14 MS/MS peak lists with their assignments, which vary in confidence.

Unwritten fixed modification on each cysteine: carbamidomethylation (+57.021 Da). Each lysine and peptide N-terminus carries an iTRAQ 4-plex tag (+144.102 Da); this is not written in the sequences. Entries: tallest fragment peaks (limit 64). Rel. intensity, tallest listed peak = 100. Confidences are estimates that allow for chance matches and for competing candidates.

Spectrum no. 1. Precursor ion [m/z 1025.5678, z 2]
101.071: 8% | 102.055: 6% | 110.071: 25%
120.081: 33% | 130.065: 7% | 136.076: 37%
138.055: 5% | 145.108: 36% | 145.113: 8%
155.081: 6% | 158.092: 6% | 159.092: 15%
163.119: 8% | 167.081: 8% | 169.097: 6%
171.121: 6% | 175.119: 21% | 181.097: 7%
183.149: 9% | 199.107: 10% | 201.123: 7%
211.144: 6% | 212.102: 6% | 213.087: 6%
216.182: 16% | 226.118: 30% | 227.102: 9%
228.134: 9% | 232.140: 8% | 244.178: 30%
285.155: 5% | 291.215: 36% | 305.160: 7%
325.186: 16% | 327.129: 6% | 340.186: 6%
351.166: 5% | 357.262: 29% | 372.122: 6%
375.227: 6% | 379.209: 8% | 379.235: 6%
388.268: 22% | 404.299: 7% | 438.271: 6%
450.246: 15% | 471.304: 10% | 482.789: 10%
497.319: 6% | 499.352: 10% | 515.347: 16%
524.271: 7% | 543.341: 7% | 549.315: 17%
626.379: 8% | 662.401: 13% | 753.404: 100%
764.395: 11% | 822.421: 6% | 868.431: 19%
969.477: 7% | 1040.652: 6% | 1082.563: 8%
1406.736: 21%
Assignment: VLWTPQVLTN(deam)GVQFFR
Confidence: 99%
Not ruled out: -
Neutral mass: 2049.121 Da; Residues whose order the peaks leave open: P5-V7, G11-F15
Interpreted peaks:
753.404	y6
145.108	intact tag
120.081	imm(F)
244.178	b1
357.262	b2
175.119	y1
1406.736	y12
868.431	y7
515.347	a3
325.186	internal PQV
216.182	a1
159.092	imm(W)
626.379	b4-H2O
101.071	imm(Q)
1082.563	y9
543.341	b3
969.477	y8
305.160	y2-NH3
158.092	y1-NH3
438.271	internal PQVL
285.155	internal GVQ

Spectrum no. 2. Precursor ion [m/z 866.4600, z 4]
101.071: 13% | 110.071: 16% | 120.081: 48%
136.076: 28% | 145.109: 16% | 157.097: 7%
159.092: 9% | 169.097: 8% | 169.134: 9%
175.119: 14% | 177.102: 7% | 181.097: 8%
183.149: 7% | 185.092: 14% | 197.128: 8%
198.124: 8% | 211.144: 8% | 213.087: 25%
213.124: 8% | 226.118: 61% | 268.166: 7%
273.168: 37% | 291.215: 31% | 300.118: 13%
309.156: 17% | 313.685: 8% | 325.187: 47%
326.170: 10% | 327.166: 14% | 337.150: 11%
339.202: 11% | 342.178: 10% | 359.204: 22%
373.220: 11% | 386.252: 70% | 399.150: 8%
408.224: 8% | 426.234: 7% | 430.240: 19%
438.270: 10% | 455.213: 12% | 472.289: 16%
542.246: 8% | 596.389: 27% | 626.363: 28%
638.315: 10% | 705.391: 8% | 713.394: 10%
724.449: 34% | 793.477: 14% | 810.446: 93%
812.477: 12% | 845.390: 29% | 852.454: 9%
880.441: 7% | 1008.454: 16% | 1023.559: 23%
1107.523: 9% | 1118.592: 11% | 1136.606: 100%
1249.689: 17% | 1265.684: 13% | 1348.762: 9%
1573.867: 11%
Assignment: QIPLQSPDLEFGSGFQPQVLPTQPSPVAPSR isolated at M+1
Confidence: 98%
Not ruled out: -
Neutral mass: 3461.811 Da (M+1 peak); Residues whose order the peaks leave open: P3-L4, S6-D8, L9-E10, F11-Q16, P17-Q18, P21-Q23, P26-V27, P29-S30
Interpreted peaks:
1136.606	y11
810.446	y8
386.252	b2
226.118	internal QP
120.081	imm(F)
325.187	internal PQV
273.168	b1
724.449	b5
626.363	y6
596.389	b4
213.087	internal PD
1023.559	b8
359.204	y3
430.240	y4
1249.689	y12
309.156	internal PTQ-H2O
145.109	intact tag
175.119	y1
185.092	internal SP
327.166	internal PTQ
300.118	internal SPD
1265.684	b10
101.071	imm(Q)
455.213	internal PDLE
339.202	internal PLQ
1118.592	y11-H2O
1573.867	y15
638.315	internal PLQSPD
342.178	y3-NH3
438.270	internal PQVL
326.170	internal PDL
713.394	y7
1348.762	y13
169.134	internal PV-CO
313.685	y6++
169.097	internal AP
198.124	internal QP-CO
197.128	internal PV
211.144	internal IP
268.166	internal PVA
426.234	internal PLQS
183.149	internal IP-CO
157.097	internal SP-CO

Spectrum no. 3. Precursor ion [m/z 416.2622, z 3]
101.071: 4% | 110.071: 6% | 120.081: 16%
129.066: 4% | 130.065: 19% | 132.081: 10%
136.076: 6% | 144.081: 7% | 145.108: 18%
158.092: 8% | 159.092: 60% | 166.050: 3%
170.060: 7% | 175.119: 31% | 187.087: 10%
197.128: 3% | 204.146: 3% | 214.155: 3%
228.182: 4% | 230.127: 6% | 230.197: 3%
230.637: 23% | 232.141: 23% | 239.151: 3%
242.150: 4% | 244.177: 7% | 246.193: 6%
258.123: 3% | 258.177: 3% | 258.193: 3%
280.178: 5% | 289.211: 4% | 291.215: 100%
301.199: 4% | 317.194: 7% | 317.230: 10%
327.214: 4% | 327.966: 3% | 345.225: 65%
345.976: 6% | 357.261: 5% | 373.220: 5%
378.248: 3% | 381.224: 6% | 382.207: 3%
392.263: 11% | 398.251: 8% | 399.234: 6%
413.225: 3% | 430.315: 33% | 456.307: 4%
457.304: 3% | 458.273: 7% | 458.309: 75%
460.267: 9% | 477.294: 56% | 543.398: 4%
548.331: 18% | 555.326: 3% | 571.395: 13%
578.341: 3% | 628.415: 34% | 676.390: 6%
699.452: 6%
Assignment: SLLLGAAWK
Confidence: 99%
Not ruled out: -
Neutral mass: 1245.765 Da; Residues whose order the peaks leave open: none
Interpreted peaks:
291.215	y1
458.309	b3
345.225	b2
159.092	imm(W)
477.294	y2
628.415	b5
430.315	a3
230.637	y2-NH3++
232.141	b1
548.331	y3
145.108	intact tag
571.395	b4
317.230	a2
460.267	y2-NH3
230.127	internal AW-CO
699.452	b6
676.390	y5
327.214	b2-H2O
101.071	internal GA-CO
543.398	a4
242.150	internal LGA
129.066	internal GA
204.146	a1
258.123	internal AW
239.151	y2++

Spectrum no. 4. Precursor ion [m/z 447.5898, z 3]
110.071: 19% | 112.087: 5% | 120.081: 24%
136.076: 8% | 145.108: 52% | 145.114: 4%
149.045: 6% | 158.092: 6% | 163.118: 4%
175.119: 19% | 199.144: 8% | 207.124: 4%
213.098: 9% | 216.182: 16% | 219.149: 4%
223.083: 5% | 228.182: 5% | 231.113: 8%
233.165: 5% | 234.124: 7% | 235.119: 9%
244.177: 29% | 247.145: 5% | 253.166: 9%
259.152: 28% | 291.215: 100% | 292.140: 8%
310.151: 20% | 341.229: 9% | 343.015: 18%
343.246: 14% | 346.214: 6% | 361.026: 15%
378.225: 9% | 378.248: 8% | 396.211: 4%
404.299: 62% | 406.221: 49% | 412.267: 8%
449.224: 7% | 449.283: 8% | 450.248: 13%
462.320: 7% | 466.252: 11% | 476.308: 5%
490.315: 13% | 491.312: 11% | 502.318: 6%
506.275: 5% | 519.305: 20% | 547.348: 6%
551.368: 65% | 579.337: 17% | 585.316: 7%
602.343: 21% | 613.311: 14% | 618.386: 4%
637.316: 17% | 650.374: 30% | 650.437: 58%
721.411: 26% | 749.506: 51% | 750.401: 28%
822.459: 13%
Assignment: NFLTAAIRPHG
Confidence: 99%
Not ruled out: -
Neutral mass: 1339.748 Da; Residues whose order the peaks leave open: H10-G11
Interpreted peaks:
145.108	intact tag
406.221	b2
650.374	y6
259.152	b1
721.411	y7
120.081	imm(F)
602.343	b4-H2O
519.305	b3
310.151	y3
110.071	imm(H)
579.337	y5
822.459	y8
491.312	a3
466.252	y4
378.225	a2
213.098	y2
341.229	internal AIR
292.140	y3-H2O
412.267	internal AAIR
449.224	y4-NH3
112.087	imm(R-NH3)

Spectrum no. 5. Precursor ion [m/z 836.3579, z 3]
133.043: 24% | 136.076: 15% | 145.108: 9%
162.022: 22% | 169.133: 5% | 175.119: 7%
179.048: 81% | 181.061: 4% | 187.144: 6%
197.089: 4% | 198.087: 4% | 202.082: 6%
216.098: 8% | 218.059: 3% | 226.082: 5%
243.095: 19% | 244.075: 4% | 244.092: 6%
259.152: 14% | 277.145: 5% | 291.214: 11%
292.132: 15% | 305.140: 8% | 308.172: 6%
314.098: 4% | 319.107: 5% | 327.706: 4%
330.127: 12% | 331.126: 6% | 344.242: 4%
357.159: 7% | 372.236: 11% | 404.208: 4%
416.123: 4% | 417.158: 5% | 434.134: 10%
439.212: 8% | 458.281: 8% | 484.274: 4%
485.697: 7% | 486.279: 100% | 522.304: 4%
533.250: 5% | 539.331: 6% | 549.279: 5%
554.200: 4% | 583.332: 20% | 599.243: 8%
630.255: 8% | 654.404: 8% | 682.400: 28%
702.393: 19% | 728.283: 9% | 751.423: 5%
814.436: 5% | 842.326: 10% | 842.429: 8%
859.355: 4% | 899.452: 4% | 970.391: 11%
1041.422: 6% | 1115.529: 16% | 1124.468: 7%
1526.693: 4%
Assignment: NLNPVCGTDMNTYSNECTLC
Confidence: 90%
Not ruled out: -
Neutral mass: 2506.052 Da; Residues whose order the peaks leave open: T8-D9, M10-T18
Interpreted peaks:
486.279	b3
179.048	y1
682.400	b5
133.043	imm(C(cam))
583.332	b4
1115.529	b9
136.076	imm(Y)
292.132	y2
259.152	b1
372.236	b2
434.134	internal CGTD
145.108	intact tag
216.098	internal NT
654.404	a5
630.255	internal PVCGTD
842.429	b6
458.281	a3
357.159	internal PVC
202.082	internal SN
244.092	internal NE
331.126	internal SNE
226.082	internal NE-H2O
814.436	a6
319.107	internal CGT
899.452	b7
198.087	internal NT-H2O
344.242	a2
218.059	internal CG

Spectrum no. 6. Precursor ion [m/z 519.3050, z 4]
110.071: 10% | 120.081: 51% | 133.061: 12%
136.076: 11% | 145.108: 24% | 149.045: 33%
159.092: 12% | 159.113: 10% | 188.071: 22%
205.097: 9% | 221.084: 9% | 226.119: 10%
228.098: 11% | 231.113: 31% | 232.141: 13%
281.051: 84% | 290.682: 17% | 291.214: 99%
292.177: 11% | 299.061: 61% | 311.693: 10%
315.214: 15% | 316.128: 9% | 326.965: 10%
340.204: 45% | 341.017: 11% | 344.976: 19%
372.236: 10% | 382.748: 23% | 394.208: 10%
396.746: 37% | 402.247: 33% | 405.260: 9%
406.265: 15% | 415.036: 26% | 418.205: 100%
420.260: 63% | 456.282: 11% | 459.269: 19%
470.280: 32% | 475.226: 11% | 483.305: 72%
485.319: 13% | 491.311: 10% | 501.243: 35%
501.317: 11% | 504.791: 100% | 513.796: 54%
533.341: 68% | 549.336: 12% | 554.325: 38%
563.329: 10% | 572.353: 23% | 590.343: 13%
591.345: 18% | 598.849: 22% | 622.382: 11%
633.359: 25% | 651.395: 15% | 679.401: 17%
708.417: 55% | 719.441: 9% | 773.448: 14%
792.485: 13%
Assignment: INIHGIFSVASASVIEK isolated at M+1
Confidence: 99%
Not ruled out: -
Neutral mass: 2073.191 Da (M+1 peak); Residues whose order the peaks leave open: I1-N2, S11-A12, S13-V14
Interpreted peaks:
504.791	b8-H2O++
291.214	y1
533.341	y3
420.260	y2
513.796	b8++
120.081	imm(F)
340.204	b5++
554.325	b9-H2O++
396.746	b6++
402.247	y2-H2O
470.280	b7++
633.359	b11-H2O++
145.108	intact tag
598.849	b10++
679.401	b5
773.448	y6-NH3
485.319	b3
792.485	b6
622.382	b4
311.693	b4++
563.329	b9++
110.071	imm(H)
372.236	b2
719.441	y5

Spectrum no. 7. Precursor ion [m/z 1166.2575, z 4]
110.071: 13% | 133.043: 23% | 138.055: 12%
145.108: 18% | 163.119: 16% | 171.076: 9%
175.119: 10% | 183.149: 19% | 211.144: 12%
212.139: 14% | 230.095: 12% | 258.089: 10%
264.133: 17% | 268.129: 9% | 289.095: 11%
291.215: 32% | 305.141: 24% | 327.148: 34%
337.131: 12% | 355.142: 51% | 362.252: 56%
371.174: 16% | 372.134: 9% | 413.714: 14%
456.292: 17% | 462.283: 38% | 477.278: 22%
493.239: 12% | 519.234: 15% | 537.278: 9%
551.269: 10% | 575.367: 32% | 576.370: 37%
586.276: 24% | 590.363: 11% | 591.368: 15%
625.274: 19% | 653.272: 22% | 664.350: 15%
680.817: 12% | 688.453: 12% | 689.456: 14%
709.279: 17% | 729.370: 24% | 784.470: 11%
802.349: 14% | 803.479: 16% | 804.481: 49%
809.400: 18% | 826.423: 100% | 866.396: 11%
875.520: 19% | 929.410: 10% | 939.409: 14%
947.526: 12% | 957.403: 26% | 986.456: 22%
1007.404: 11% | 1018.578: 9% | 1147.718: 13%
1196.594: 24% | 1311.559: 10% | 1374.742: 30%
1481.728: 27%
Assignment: CPPSPNCPPCPPCPPCPLVCQSQCSTPTSPLCPPLCSPR isolated at M+1
Confidence: 50%
Not ruled out: CPPSPNCPPCPPCPPCPLVCQSQ(deam)CSTPTSPLCPPLCSPR (confidence 20%); CPPSPNCPPCPPCPPCPLVCQ(deam)SQCSTPTSPLCPPLCSPR (confidence 20%)
Deamidation and a 13C precursor both add about 1 Da.
Neutral mass: 4661.001 Da (M+1 peak)
Interpreted peaks (top candidate):
826.423	y7
355.142	internal CPP
1481.728	y13
957.403	b7
1196.594	y10
305.141	b1
586.276	b4
729.370	y6
133.043	imm(C(cam))
653.272	internal PPSPNC
986.456	y8
809.400	y7-NH3
145.108	intact tag
709.279	internal PPCPPC
371.174	internal CPL
664.350	internal PPCPLV
519.234	y4
413.714	y7++
493.239	internal PPSPN
175.119	y1
929.410	a7
372.134	internal PNC

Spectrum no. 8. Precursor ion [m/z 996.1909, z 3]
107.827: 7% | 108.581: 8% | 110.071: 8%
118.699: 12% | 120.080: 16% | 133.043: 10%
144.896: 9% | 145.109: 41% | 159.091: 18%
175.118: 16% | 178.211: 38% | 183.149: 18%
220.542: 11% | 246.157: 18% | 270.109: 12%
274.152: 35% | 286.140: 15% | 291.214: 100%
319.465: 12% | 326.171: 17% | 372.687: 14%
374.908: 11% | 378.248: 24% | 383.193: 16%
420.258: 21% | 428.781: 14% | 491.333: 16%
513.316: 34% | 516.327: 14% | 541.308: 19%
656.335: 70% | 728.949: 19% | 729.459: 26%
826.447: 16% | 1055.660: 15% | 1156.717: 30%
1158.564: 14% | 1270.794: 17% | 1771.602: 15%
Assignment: EGPIDLGACNQDDWITAVRPVIEK isolated at M+2
Confidence: 85%
Not ruled out: -
Neutral mass: 2985.551 Da (M+2 peak); Residues whose order the peaks leave open: G2-I4, L6-G7, A8-I15, A17-R19, P20-I22
Interpreted peaks:
291.214	y1
656.335	b5
145.109	intact tag
274.152	b1
513.316	a4
1156.717	y9
729.459	y5
420.258	y2
541.308	b4
159.091	imm(W)
246.157	a1
326.171	internal PID
826.447	b7
383.193	internal GPID
1055.660	y8
286.140	internal DLG
133.043	imm(C(cam))

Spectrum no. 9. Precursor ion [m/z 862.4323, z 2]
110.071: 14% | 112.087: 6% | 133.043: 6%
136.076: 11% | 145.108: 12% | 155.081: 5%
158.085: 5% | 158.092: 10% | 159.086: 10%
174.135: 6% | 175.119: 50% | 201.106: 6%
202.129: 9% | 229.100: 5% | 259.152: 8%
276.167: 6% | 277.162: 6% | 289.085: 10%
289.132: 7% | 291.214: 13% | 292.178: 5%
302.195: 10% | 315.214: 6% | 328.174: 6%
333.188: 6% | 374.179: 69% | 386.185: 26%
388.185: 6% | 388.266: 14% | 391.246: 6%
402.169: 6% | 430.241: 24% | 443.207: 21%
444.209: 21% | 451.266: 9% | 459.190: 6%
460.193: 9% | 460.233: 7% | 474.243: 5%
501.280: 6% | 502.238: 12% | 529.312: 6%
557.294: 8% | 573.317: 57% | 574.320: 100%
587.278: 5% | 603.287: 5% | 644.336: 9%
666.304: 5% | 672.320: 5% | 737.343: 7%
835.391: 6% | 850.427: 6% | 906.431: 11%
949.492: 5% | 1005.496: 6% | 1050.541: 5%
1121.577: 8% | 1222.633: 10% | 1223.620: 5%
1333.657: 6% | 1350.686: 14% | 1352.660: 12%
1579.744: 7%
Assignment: GGN(deam)QTATVIALCSMR
Confidence: 99%
Not ruled out: -
Neutral mass: 1722.850 Da; Residues whose order the peaks leave open: L11-M14
Interpreted peaks:
374.179	b3
175.119	y1
1350.686	y12
145.108	intact tag
502.238	b4
158.092	y1-NH3
1222.633	y11
202.129	b1
1121.577	y10
259.152	b2
737.343	y6
289.132	y2-NH3
174.135	a1
112.087	imm(R-NH3)
850.427	y7
133.043	imm(C(cam))
1333.657	y12-NH3
1050.541	y9
474.243	a4
949.492	y8
603.287	b5
666.304	y5

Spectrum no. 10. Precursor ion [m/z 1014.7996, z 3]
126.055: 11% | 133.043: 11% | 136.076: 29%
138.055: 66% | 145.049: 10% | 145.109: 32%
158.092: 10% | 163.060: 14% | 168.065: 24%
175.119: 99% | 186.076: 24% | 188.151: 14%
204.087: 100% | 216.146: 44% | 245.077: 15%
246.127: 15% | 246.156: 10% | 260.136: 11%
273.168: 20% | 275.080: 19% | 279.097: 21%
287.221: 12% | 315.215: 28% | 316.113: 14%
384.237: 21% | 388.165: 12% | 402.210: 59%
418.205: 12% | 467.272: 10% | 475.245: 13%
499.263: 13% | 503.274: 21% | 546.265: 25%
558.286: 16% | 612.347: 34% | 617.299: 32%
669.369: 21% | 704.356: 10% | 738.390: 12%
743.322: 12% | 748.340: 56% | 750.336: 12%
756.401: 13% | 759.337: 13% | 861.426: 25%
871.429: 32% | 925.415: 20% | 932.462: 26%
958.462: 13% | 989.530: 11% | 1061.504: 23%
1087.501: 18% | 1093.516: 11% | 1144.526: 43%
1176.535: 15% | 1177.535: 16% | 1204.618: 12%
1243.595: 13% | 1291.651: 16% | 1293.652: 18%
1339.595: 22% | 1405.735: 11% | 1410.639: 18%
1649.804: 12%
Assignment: QEPLGSDSEGVNCLAYDEAIMAQQDR isolated at M+2
Confidence: 99%
Not ruled out: -
Neutral mass: 3041.377 Da (M+2 peak); Residues whose order the peaks leave open: N12-L14, Q24-D25
Interpreted peaks:
175.119	y1
402.210	b2
748.340	y6
1144.526	b10
612.347	b4
145.109	intact tag
617.299	y5
871.429	b7
136.076	imm(Y)
932.462	y8
546.265	y4
861.426	y7
1061.504	y9
1339.595	y11
669.369	b5
279.097	internal YD
273.168	b1
275.080	internal NC
1410.639	y12
1087.501	b9
1177.535	y10 isotope
245.077	internal DE
1176.535	y10
316.113	internal DEA
1243.595	b11
958.462	b8
756.401	b6
499.263	b3
418.205	y3
738.390	b6-H2O
388.165	internal NCL
133.043	imm(C(cam))
158.092	y1-NH3

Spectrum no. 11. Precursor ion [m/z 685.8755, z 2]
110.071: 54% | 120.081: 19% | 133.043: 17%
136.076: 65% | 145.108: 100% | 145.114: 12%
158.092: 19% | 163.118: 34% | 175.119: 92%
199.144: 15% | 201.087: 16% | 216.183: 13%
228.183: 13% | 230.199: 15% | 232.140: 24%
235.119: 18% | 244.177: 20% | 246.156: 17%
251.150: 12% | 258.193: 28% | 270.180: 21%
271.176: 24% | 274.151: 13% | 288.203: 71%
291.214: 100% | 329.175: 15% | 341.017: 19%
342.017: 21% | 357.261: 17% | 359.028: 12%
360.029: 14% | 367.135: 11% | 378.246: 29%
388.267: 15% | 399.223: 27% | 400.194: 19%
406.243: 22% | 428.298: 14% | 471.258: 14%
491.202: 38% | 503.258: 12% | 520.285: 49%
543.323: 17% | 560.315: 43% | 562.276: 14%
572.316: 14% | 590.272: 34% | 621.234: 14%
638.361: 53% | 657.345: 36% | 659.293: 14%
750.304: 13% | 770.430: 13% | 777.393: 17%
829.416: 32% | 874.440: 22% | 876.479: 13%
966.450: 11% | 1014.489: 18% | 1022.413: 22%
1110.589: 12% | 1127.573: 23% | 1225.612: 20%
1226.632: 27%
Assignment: VLANPGN(deam)SQVAR
Confidence: 85%
Not ruled out: VLAN(deam)PGNSQVAR (confidence 15%)
The fragments leave the site open.
Neutral mass: 1369.736 Da; Residues whose order the peaks leave open: P5-N7, S8-V10
Interpreted peaks (top candidate):
145.108	intact tag
175.119	y1
560.315	y5
829.416	y8
1127.573	y11
244.177	b1
158.092	y1-NH3
1014.489	y10
357.261	b2
246.156	y2
428.298	b3
216.183	a1

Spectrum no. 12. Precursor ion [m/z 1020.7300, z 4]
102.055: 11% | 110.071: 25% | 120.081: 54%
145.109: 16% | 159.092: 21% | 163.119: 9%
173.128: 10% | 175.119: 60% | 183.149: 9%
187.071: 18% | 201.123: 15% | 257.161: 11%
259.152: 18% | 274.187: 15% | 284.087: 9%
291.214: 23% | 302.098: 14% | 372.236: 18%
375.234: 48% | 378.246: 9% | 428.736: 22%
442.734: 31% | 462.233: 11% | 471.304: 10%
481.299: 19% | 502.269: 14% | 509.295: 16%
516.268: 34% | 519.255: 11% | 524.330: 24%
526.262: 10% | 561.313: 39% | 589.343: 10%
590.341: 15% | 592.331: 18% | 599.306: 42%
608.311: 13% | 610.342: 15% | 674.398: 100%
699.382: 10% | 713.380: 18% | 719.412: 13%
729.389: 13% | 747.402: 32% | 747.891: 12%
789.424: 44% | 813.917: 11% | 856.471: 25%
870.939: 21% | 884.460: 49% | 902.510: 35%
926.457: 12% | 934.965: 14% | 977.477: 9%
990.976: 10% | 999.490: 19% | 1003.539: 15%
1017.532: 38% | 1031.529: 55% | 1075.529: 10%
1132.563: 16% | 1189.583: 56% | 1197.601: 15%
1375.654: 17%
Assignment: NLHTHHFPSPLSNNQEVSAFGEDGEGDDLDLWTVR isolated at M+2
Confidence: 98%
Not ruled out: -
Neutral mass: 4078.891 Da (M+2 peak); Residues whose order the peaks leave open: P8-S9, P10-L11, S12-N13, V17-D23, G24-E25
Interpreted peaks:
674.398	y5
175.119	y1
1189.583	y10
1031.529	b7
120.081	imm(F)
884.460	b6
375.234	y3
789.424	y6
599.306	b9-H2O++
561.313	y4
1017.532	y8
902.510	y7
516.268	b7++
747.402	b5
442.734	b6++
110.071	imm(H)
856.471	a6
159.092	imm(W)
870.939	b14++
999.490	b16++
481.299	a3
372.236	b2
259.152	b1
592.331	b4-H2O
713.380	b11++
187.071	internal GE
1375.654	y12
509.295	b3
145.109	intact tag
1132.563	y9
274.187	y2
1003.539	a7
610.342	b4
1197.601	b9-H2O
201.123	internal LS
934.965	b15++
302.098	internal GED
729.389	b5-H2O
608.311	b9++
747.891	b12-H2O++
926.457	b15-NH3++
813.917	b13++
102.055	imm(E)
257.161	y2-NH3
173.128	internal LS-CO
990.976	b16-NH3++
526.262	internal PLSNN
284.087	internal GED-H2O

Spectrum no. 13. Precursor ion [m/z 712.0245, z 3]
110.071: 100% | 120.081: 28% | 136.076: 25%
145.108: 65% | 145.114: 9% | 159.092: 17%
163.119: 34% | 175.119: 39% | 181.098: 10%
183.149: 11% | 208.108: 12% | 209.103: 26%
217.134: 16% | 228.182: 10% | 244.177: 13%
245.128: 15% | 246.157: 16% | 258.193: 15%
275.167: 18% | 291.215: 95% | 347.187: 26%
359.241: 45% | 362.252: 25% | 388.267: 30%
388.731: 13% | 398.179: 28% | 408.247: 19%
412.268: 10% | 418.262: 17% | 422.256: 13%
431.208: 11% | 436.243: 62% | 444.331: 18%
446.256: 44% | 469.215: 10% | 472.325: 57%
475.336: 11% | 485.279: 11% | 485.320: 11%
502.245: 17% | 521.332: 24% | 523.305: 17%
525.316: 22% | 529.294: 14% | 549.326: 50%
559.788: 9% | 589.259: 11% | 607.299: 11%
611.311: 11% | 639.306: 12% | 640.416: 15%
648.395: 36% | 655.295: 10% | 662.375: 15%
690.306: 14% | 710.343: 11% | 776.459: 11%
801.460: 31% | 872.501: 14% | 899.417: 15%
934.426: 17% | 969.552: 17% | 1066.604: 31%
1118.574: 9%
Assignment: GPHLVQSDGTVPFWAHAGN
Confidence: 90%
Not ruled out: -
Neutral mass: 2133.052 Da; Residues whose order the peaks leave open: G1-H3, S7-V11, P12-F13, H16-N19
Interpreted peaks:
110.071	imm(H)
145.108	intact tag
436.243	b3
549.326	b4
648.395	b5
120.081	imm(F)
398.179	y4
521.332	a4
408.247	a3
275.167	b4++
159.092	imm(W)
502.245	internal PFWA
899.417	y8
388.731	b6++
639.306	internal PFWAH
431.208	internal PFW
710.343	internal PFWAHA
776.459	b6
655.295	y6
469.215	y5
1118.574	b10-H2O
559.788	b10-H2O++

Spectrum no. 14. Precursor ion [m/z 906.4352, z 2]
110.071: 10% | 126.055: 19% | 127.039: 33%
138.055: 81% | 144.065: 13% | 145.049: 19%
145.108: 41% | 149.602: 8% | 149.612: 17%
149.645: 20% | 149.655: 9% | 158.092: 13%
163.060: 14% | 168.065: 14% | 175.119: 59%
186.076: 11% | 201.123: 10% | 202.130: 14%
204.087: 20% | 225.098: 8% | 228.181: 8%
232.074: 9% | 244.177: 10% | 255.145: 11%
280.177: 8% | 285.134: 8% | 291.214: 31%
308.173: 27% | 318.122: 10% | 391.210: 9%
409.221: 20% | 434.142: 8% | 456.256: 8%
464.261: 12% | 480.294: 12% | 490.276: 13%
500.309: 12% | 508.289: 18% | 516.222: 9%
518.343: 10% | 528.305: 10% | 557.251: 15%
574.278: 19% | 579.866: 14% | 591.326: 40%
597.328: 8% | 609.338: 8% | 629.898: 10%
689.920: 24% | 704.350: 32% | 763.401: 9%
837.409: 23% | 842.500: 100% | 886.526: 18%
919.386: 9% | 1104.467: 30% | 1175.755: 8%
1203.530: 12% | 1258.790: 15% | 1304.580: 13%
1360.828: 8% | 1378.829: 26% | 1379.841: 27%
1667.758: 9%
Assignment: YTVTVGQACNPAACR
Confidence: 99%
Not ruled out: -
Neutral mass: 1810.856 Da; Residues whose order the peaks leave open: G6-Q7, A8-N10, P11-C14
Interpreted peaks:
175.119	y1
145.108	intact tag
591.326	b4-H2O
1104.467	y10
308.173	b1
409.221	b2
574.278	y5
508.289	b3
557.251	y5-NH3
1304.580	y12
158.092	y1-NH3
490.276	b3-H2O
1203.530	y11
480.294	a3
318.122	y2-NH3
391.210	b2-H2O
919.386	y8
280.177	a1
609.338	b4

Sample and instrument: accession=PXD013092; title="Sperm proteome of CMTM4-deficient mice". The sample material stems from Mus musculus. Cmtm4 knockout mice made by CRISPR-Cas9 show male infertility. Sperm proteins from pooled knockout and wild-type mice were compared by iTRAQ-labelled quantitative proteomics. Sample conditions: material: sperm; itraq mix: Cmtm4 knockout and wild type. Peptides were generated by digestion with trypsin. The instrument in this experiment was Q Exactive.